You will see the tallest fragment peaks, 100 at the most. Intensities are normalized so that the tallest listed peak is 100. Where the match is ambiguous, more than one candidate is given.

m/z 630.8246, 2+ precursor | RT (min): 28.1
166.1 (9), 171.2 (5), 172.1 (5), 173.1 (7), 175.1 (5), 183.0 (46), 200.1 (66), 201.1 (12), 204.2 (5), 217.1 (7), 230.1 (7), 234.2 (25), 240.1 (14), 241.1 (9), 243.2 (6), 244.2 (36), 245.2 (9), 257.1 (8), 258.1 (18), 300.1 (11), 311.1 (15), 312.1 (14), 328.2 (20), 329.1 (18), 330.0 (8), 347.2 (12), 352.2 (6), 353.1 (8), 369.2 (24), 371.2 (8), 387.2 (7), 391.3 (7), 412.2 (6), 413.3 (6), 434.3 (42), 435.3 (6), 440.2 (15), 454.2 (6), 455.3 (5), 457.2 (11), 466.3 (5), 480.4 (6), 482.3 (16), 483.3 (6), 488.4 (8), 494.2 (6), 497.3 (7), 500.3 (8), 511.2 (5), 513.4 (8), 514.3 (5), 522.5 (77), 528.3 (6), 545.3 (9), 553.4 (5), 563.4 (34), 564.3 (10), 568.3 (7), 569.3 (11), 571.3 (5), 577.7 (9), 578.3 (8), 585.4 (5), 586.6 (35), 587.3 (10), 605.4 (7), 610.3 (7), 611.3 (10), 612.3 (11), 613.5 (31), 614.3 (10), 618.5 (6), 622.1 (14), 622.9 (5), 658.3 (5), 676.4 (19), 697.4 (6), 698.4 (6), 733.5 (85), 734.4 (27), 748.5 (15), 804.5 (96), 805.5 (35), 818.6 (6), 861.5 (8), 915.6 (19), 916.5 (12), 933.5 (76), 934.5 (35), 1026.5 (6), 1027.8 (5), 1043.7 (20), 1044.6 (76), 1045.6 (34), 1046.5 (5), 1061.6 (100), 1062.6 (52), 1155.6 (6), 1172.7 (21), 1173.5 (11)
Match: AQQEAGLESLSK
Assignment confidence: near certain
Modified residues: none | Formula: C52H89N15O21 | Theoretical neutral mass: 1259.6357 Da | Share of listed intensity explained: 62% | Bond coverage: 9 of 11 | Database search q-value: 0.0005 | Neutral mass: 1259.635 Da
Explained peaks:
* 183.0 = b2-NH3
* 200.1 = b2
* 217.1 = y2-NH3
* 234.2 = y2
* 300.1 = a3
* 311.1 = b3-NH3
* 328.2 = b3
* 347.2 = y3
* 434.3 = y4
* 435.3 = y4 isotope
* 440.2 = b4-NH3
* 457.2 = b4
* 500.3 = a5
* 511.2 = b5-NH3
* 528.3 = b5
* 545.3 = y5-H2O
* 563.4 = y5
* 564.3 = y5 isotope
* 568.3 = b6-NH3
* 585.4 = b6
* 622.1 = prec-H2O²⁺
* 676.4 = y6
* 698.4 = b7
* 733.5 = y7
* 734.4 = y7 isotope
* 804.5 = y8
* 805.5 = y8 isotope
* 915.6 = y9-H2O
* 933.5 = y9
* 934.5 = y9 isotope
* 1043.7 = y10-H2O
* 1044.6 = y10-NH3
* 1045.6 = y10-NH3 isotope
* 1061.6 = y10
* 1062.6 = y10 isotope
* 1172.7 = y11-NH3
* 1173.5 = y11-NH3 isotope

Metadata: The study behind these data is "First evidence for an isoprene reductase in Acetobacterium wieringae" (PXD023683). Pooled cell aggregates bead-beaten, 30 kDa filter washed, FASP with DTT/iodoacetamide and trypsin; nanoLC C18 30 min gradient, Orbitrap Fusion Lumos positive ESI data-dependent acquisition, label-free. Conditions of this sample: organism: enrichment culture (Acetobacterium wieringae and Comamonas sp.); material: cells; medium: H2/bicarbonate minimal medium; treatment: isoprene; time: 10 days. Proteins were cut into peptides with trypsin. Spectra from Orbitrap Fusion Lumos, fragmentation method HCD. Fragment m/z values are accurate only to about 0.5.